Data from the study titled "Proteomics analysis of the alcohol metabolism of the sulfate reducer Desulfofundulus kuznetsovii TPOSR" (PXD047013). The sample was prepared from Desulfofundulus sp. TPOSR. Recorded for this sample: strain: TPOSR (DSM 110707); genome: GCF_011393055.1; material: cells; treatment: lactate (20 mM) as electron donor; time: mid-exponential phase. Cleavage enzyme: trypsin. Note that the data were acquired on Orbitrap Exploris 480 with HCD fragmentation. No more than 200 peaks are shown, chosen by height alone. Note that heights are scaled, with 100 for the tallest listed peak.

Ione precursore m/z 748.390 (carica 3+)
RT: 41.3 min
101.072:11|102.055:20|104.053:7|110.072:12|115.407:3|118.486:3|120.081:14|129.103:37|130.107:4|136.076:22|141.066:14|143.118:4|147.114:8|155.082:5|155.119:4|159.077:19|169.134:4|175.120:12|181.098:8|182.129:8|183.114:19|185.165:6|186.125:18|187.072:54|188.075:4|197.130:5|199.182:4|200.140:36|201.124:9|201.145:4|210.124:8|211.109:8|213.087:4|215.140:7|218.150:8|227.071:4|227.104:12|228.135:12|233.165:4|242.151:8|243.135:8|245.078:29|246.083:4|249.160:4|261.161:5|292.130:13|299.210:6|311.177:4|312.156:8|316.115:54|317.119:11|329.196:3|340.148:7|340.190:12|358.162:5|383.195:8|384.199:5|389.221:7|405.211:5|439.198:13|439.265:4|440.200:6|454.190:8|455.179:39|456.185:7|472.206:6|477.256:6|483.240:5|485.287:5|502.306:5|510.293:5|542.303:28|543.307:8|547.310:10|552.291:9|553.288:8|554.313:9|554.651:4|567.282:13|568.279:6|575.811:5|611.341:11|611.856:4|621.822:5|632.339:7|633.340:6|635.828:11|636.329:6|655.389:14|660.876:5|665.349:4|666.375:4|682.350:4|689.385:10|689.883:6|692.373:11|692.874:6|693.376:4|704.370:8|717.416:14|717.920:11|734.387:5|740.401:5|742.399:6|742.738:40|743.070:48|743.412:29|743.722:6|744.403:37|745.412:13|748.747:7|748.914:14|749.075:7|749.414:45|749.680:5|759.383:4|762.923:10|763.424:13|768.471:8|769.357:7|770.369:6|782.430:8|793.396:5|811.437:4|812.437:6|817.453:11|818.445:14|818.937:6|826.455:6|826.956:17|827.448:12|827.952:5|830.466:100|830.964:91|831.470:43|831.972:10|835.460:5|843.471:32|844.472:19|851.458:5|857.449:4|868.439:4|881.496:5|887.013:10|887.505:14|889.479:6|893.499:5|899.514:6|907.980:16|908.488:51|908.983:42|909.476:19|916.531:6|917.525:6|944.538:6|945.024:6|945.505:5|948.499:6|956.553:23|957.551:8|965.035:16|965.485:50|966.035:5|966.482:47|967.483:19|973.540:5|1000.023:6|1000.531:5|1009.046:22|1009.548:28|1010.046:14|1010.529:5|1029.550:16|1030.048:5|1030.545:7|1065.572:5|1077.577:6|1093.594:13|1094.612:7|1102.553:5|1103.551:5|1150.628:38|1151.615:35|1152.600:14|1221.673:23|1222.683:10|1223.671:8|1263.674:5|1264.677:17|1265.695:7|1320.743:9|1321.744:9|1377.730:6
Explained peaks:
mz,ion
147.11,y1
218.15,y2
477.26,y4
769.36,y6
868.44,y7
965.49,y8
483.24,y8^2+
1093.59,y9
575.81,y10^2+
1263.67,y11
632.34,y11^2+
826.46,y14^2+
907.98,y15^2+
187.07,b2
316.12,b3
129.10,y1-H2O
200.14,y2-H2O
201.12,y2-NH3
567.28,y10-NH3^2+
817.45,y14-H2O^2+
159.08,a2
742.40,parent-H2O^3+
101.07,immonium Q
102.06,immonium E
104.05,immonium M
120.08,immonium F
136.08,immonium Y
130.11,y1-H2O 13C
188.08,b2 13C
201.15,y2-H2O 13C
317.12,b3 13C
966.48,y8 13C
967.48,y8 13C2
Likeliest peptide: ADEIYQFLLGKPVYEQMAK
Chance of being right: 99%
Elemental formula: C104H159N23O30S
Bond coverage: 13 of 18
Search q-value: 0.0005
Observed mass: 2242.148 Da